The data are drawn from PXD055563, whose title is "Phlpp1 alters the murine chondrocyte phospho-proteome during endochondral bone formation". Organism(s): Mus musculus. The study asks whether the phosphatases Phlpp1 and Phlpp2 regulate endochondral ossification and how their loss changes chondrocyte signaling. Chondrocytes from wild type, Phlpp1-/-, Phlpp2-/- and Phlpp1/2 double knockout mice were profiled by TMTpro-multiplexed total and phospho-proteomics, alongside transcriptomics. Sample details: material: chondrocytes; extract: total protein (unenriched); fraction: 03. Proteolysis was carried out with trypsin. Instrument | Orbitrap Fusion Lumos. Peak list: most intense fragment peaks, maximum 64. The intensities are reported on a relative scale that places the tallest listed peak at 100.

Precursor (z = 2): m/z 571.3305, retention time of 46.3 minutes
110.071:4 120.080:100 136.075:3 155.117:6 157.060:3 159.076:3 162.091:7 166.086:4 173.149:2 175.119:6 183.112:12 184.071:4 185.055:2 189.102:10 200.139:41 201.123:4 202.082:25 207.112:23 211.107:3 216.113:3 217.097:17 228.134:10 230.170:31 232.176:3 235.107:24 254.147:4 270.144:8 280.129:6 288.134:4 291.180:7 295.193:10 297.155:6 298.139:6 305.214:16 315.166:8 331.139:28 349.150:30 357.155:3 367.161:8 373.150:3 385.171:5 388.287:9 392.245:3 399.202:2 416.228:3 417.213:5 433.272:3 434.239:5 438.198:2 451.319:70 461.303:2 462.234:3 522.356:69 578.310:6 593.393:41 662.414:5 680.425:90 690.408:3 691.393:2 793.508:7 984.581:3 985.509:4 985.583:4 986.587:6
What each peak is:
m/z 451.319: y1 +K(+304.21)
m/z 522.356: y2 +A
m/z 593.393: y3 +A
m/z 680.425: y4 +S
m/z 793.508: y5 +I
m/z 235.107: b2 +FS
m/z 349.150: b3 +N
m/z 462.234: b4 +I
m/z 662.414: y4-H2O
m/z 217.097: b2-H2O
m/z 331.139: b3-H2O
m/z 207.112: a2
m/z 434.239: a4
m/z 159.076: internal SA
m/z 183.112: internal IS-H2O
m/z 184.071: internal SN-H2O
m/z 200.139: internal NI-CO
m/z 201.123: internal IS
m/z 202.082: internal SN
m/z 228.134: internal NI
m/z 297.155: internal SNI-H2O
m/z 315.166: internal SNI
m/z 120.080: imm. F
m/z 305.214: whole tag
Peptide call: FSNISAAK(+304.21), very strong, 99%
Modified residues: a TMTpro tag on K8 | Chemical formula: C45[13C]7H85N11[15N]2O15 | Theoretical neutral mass: 1140.6464 Da | Error: +0.1 ppm | Matched intensity: 76% | Cleavages seen: 6 of 7 | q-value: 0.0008 | Source protein: T-complex protein 1 subunit delta (Cct4, P80315) | Residues: 35-42 | Observed mass: 1140.646 Da | Order not shown by the fragments: F1-S2